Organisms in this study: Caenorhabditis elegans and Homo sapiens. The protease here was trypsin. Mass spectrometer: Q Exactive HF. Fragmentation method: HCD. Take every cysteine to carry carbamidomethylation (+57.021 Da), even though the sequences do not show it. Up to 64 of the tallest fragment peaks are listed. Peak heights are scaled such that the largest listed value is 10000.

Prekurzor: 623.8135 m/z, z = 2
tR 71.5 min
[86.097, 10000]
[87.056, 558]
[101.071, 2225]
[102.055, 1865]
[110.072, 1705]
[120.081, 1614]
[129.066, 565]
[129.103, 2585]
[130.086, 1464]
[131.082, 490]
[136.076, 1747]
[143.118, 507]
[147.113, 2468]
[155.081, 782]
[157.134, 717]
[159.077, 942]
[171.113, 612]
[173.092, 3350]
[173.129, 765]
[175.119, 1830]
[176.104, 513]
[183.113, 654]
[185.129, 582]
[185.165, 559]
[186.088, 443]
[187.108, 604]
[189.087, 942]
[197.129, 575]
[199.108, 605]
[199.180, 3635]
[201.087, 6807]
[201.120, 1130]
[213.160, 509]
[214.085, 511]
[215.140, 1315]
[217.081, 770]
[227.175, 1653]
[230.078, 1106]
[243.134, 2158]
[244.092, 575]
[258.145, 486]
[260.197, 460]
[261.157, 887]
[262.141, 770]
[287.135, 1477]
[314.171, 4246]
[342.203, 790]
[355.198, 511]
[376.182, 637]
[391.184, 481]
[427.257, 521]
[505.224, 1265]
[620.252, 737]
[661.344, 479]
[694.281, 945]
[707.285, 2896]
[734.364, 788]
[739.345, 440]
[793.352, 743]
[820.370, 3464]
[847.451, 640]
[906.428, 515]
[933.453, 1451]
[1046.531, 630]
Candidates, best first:
  AELLLSDNEDK [secure]
Modifications: none; Molecular formula: C52H87N13O22; Theoretical neutral mass: 1245.6089 Da; Error: +2.9 ppm; Backbone bonds with an ion: 9 of 10; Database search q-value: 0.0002; Order not fixed by the main ion series: A1-E2
What each peak is: 86.097 = imm. L/I | 87.056 = imm. N | 102.055 = imm. E | 129.103 = y1-18 | 130.086 = y1-17 | 147.113 = y1 | 173.092 = a2 | 199.180 = int LL-28 | 201.087 = b2 | 215.140 = int EL-28 | 227.175 = int LL | 230.078 = int DN | 243.134 = int EL | 244.092 = int NE | 262.141 = y2 | 314.171 = b3 | 391.184 = y3 | 427.257 = b4 | 505.224 = y4 | 620.252 = y5 | 707.285 = y6 | 820.370 = y7 | 933.453 = y8 | 1046.531 = y9
Looks chimeric with: TGQLLSTAVDNK (2+), giving 159.077 = b2 | 261.157 = y2 | 287.135 = b3 | 376.182 = y3 | 734.364 = y7 | 847.451 = y8